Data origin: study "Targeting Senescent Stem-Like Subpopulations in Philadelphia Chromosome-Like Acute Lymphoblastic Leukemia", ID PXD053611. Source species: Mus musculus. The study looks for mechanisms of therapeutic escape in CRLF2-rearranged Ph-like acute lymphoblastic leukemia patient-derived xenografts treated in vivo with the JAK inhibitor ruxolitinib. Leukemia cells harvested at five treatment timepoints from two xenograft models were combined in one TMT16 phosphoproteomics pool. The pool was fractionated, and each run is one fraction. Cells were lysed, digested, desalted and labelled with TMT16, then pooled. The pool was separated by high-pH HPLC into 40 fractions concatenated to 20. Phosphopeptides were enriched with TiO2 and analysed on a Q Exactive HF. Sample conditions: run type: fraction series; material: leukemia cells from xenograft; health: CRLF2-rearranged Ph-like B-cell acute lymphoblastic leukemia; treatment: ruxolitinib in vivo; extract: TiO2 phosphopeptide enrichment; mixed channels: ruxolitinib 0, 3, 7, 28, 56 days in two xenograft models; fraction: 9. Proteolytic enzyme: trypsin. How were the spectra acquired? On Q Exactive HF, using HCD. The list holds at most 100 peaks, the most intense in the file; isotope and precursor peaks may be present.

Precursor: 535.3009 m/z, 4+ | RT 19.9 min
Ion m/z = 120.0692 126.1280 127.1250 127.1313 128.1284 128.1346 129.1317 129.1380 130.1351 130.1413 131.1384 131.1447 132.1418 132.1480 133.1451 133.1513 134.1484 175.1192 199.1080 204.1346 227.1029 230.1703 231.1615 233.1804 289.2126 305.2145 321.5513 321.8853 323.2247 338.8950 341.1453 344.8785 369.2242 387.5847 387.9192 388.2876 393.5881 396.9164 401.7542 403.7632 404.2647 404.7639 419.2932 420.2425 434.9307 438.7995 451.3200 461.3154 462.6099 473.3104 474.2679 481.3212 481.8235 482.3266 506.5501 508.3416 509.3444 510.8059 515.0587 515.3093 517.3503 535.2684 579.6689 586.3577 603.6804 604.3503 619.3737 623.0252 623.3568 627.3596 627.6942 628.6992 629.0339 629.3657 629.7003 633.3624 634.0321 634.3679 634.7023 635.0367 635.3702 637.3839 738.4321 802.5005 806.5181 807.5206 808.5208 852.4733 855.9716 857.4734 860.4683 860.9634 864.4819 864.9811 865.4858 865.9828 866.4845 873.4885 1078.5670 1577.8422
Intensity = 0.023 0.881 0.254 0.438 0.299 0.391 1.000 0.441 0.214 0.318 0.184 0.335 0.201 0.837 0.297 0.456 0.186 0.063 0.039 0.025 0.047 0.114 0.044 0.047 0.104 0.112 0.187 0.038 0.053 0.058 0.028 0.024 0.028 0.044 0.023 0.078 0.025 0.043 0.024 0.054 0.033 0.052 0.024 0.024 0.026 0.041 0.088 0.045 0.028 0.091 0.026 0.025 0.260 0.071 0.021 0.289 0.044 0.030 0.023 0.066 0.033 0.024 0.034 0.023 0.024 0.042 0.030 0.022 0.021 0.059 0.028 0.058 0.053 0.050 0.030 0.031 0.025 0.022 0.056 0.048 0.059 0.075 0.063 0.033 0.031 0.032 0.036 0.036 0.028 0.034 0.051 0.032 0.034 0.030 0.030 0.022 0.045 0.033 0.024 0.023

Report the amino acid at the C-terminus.
Lysine, symbol K.

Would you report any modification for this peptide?
Yes, this peptide carries a TMTpro tag on the N-terminus, a TMTpro tag on K2, phosphorylation on S3 and a TMTpro tag on K10.

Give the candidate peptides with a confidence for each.
(+304.21)-RK(+304.21)S(+79.97)PENTEGK(+304.21) 99%

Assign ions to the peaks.
- reporter, 126.1280
- reporter, 127.1250
- reporter, 127.1313
- reporter, 128.1284
- reporter, 128.1346
- reporter, 129.1317
- reporter, 129.1380
- reporter, 130.1351
- reporter, 130.1413
- reporter, 131.1384
- reporter, 131.1447
- reporter, 132.1418
- reporter, 132.1480
- reporter, 133.1451
- reporter, 133.1513
- reporter, 134.1484
- b1(2+), 231.1615
- tag ion, 305.2145
- PEN internal, 341.1453
- b2-NH3(2+), 438.7995
- y1, 451.3200
- b1, 461.3154
- b3-H3PO4(2+), 481.8235
- b3-H3PO4(2+) iso1, 482.3266
- y2, 508.3416
- y2 iso1, 509.3444
- prec-H3PO4(4+), 510.8059
- y3-H2O, 619.3737
- y3, 637.3839
- y4, 738.4321
- y5, 852.4733
- y7, 1078.5670

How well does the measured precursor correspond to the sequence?
The error is +1.4 ppm relative to the theoretical m/z of 535.3001.

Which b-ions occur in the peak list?
b1.

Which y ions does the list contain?
y1, y2, y3, y4, y5 and y7.